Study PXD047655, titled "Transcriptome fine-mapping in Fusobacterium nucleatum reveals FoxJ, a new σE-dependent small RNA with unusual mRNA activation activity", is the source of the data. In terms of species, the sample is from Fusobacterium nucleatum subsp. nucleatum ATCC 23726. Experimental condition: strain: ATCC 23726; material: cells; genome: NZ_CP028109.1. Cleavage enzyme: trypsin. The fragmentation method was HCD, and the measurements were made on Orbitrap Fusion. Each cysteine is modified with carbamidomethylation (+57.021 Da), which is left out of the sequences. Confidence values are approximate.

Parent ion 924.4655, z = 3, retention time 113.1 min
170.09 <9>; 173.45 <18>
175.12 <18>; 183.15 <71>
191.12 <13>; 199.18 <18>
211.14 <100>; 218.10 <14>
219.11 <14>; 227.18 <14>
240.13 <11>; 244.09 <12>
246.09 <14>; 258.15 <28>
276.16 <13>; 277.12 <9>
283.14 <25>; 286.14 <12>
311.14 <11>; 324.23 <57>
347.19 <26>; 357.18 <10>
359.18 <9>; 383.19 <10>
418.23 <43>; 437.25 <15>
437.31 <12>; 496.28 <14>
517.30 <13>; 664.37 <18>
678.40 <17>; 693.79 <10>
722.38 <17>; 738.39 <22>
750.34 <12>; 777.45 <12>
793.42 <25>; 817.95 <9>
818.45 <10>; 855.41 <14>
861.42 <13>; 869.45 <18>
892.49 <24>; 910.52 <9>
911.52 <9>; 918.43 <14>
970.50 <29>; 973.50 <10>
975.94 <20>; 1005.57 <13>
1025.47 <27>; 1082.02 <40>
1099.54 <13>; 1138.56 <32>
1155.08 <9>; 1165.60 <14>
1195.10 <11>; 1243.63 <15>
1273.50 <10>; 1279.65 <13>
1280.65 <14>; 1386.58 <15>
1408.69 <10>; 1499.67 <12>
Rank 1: N[+0.9840]GIPLIIVDDENRENEGDLFVAAEK, 50% or N[+0.9840]GIPLIIVDDENRENEGDIFVAAEK, 50%
Mass alone cannot separate the I and L versions.
Observed mass: 2770.375 Da
Assignments for the first candidate:
| m/z | ion |
|---|---|
| 276.16 | y2 |
| 347.19 | y3 |
| 418.23 | y4 |
| 517.30 | y5 |
| 664.37 | y6 |
| 777.45 | y7 |
| 918.43 | y16 2+ |
| 975.94 | y17 2+ |
| 1025.47 | y18 2+ |
| 1082.02 | y19 2+ |
| 1138.56 | y20 2+ |
| 1195.10 | y21 2+ |
| 1243.63 | y22 2+ |
| 286.14 | b3 |
| 383.19 | b4 |
| 496.28 | b5 |
| 258.15 | a3 |
| 324.23 | internal IPL |
| 437.31 | internal IPLI |